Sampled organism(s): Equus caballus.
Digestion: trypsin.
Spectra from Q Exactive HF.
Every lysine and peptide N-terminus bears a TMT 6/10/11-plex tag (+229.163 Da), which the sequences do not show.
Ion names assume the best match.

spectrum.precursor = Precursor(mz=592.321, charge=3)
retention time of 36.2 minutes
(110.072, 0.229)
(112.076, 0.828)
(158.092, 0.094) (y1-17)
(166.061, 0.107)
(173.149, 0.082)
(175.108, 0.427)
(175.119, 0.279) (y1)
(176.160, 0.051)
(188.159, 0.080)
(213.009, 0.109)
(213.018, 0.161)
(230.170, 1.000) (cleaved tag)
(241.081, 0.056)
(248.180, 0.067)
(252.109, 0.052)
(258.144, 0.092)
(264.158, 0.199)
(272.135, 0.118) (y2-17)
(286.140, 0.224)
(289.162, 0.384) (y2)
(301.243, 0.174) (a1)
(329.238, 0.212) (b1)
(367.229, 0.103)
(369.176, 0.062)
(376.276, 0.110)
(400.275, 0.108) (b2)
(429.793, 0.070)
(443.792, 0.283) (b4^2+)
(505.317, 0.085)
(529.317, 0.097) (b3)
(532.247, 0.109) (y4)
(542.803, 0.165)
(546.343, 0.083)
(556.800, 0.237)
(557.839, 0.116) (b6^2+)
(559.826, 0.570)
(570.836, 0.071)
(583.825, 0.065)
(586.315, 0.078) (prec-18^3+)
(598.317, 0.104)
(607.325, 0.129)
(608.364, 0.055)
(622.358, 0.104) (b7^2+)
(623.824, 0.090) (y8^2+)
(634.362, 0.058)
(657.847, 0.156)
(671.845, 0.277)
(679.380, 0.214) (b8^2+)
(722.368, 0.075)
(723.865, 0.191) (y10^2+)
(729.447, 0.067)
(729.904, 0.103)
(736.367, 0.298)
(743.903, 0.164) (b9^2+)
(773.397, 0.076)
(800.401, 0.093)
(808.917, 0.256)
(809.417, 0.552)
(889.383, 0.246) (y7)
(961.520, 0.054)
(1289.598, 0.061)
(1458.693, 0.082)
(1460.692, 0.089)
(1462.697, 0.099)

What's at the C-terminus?
Arginine (R)

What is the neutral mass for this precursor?
In daltons, 1773.941, from (m/z − 1.00728) × 3.

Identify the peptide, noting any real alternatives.
VAEKPMENENR (secure, 99%)

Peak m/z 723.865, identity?
m/z 723.865 is identified as y10^2+, representing the last 10 residues (AEKPMENENR), charge 2+.

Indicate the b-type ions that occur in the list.
b1, b2, b3, b4, b6, b7, b8 and b9.